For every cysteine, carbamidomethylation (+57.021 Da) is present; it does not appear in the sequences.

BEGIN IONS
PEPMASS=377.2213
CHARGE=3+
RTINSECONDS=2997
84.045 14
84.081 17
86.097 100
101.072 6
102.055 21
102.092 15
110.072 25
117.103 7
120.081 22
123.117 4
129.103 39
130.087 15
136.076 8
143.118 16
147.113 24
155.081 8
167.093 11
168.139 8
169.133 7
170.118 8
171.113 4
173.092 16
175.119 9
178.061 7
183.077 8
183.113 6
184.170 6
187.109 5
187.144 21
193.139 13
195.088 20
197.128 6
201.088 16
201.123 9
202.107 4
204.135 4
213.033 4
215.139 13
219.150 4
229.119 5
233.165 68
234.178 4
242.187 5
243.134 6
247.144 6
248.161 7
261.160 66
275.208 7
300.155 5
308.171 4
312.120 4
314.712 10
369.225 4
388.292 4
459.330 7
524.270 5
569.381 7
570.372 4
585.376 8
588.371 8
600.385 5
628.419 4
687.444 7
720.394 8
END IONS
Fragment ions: y1 (147.113), y2 (275.208), y3 (388.292), y4 (459.330), y5 (588.371), y6 (687.444), b2 (243.134), y1-H2O (129.103), y1-NH3 (130.087), b5-H2O (524.270), a2 (215.139), int(AEV) (300.155), imm(E-H2O) (84.045), imm(K-NH3) (84.081), imm(L/I) (86.097), imm(E) (102.055)
Likeliest peptide: IEAEVEALKK [very high]
Chemical formula: C50H88N12O17
Theoretical neutral mass: 1128.6390 Da
Share of listed intensity explained: 35%
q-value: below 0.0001
Protein's organism: Caenorhabditis elegans
Measured neutral mass: 1128.642 Da
Order taken from the database: I1-E2, A3-E4

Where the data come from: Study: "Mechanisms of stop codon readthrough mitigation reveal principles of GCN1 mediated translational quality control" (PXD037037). Species listed for the study: Caenorhabditis elegans and Homo sapiens. The digest was prepared with trypsin. Mass spectrometer: Q Exactive HF. Fragmentation method: HCD.